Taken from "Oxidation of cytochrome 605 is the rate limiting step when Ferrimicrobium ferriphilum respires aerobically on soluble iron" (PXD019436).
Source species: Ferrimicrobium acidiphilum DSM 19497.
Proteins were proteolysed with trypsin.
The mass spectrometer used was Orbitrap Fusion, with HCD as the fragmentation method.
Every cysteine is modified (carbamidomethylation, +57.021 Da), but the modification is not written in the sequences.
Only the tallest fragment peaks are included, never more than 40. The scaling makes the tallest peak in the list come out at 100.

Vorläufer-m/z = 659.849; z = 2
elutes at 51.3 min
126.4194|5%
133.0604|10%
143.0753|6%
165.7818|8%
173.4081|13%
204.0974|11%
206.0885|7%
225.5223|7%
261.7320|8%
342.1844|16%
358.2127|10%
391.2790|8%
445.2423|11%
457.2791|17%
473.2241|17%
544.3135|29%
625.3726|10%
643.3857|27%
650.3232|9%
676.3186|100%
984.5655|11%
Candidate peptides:
1) VSPFLVPLMMAN, probability 90%
Mods: none
Chemical formula: C61H99N13O15S2
Calculated monoisotopic mass: 1317.6825 Da
Protein's organism: Ferrimicrobium acidiphilum
Precursor neutral mass: 1317.683 Da
Specificity: one end was not made by the enzyme
Peaks accounted for: 133.0604 (y1), 204.0974 (y2), 342.1844 (PLM internal), 358.2127 (PFL internal), 445.2423 (SPFL internal), 457.2791 (PFLV internal), 473.2241 (PLMM internal), 544.3135 (b5), 625.3726 (b6-H2O), 643.3857 (b6), 676.3186 (y6), 984.5655 (b9)